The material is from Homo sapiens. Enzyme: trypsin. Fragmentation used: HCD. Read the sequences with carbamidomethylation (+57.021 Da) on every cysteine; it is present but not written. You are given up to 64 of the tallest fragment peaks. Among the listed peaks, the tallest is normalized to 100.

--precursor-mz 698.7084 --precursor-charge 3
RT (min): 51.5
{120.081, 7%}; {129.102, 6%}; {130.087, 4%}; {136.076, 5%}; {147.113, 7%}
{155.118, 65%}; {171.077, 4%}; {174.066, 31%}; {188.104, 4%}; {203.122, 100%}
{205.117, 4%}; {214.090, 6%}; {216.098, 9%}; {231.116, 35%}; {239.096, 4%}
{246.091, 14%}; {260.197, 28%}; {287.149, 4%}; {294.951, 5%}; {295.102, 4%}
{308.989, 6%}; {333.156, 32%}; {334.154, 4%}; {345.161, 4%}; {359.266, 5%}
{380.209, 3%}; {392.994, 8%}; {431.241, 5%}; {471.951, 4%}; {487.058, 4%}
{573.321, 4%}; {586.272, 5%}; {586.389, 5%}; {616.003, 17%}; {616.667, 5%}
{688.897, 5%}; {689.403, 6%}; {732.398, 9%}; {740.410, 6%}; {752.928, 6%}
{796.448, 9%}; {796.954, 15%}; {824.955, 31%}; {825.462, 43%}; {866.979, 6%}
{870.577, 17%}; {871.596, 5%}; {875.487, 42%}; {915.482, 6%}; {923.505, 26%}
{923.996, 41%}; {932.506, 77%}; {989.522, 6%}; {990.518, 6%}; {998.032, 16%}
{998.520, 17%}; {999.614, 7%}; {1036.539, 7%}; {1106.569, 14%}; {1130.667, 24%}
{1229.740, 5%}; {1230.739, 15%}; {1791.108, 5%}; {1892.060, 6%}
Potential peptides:
1. VMNTGSQFVMEGVKNLVLK, 99%
PTMs: none; Chemical formula: C92H156N24O27S2; Theoretical neutral mass: 2093.1013 Da; Backbone bonds with an ion: 15 of 18; Protein match: Sec1 family domain-containing protein 1 (SCFD1, Q8WVM8); Location: 523-541; Organism: Homo sapiens; Observed mass: 2093.103 Da; Order taken from the database: G12-K14, N15-L16
Assigned peaks: [(120.08, "F immonium"), (129.10, "y1-H2O+"), (130.09, "y1-NH3+"), (147.11, "y1+"), (188.10, "int(NT-CO)"), (203.12, "a2+"), (216.10, "int(NT)"), (231.12, "b2+"), (246.09, "int(MN)"), (260.20, "y2+"), (345.16, "b3+"), (359.27, "y3+"), (586.39, "y5+"), (688.90, "y12++"), (689.40, "y12++ isotope"), (752.93, "y13++"), (796.45, "y14++"), (796.95, "y14++ isotope"), (824.96, "y15++"), (825.46, "y15++ isotope"), (866.98, "y16-NH3++"), (870.58, "y8+"), (875.49, "y16++"), (923.51, "y17-H2O++"), (924.00, "y17-NH3++"), (932.51, "y17++"), (989.52, "y18-NH3++"), (998.03, "y18++"), (999.61, "y9+"), (1130.67, "y10+"), (1229.74, "y11+")]